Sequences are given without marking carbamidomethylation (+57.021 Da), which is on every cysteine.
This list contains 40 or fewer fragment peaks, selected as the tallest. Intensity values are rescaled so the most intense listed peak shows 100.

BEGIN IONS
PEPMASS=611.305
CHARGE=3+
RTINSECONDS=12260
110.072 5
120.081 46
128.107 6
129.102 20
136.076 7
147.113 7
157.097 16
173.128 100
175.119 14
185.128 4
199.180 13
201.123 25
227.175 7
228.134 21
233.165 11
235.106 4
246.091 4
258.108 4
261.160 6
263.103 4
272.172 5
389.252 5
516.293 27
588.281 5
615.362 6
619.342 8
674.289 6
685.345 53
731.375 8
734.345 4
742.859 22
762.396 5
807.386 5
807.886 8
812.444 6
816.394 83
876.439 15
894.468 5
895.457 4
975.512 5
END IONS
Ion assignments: 175.119: y1, 389.252: y3, 619.342: y5, 894.468: y7, 685.345: y11++, 742.859: y12++, 816.394: y13++, 201.123: b2, 734.345: y12-NH3++, 807.386: y13-H2O++, 807.886: y13-NH3++, 173.128: a2, 233.165: int(IF-CO), 235.106: int(FD-CO), 261.160: int(IF), 263.103: int(FD), 120.081: immonium F
ID: SIFDGFRDFQTETIR
Confidence: 0.99
Next best: -
Modifications: none | Chemical formula: C82H122N22O26 | Calculated monoisotopic mass: 1830.8901 Da | Species: Homo sapiens | Precursor neutral mass: 1830.893 Da | Stretches of unproven order: S1-I2, G5-D8, F9-Q10, T11-E12, T13-I14

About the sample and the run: The sample was obtained from Homo sapiens. Recorded for this sample: material: cell line; strain: SNU119. Cleavage enzyme: trypsin. Fragmentation used: HCD.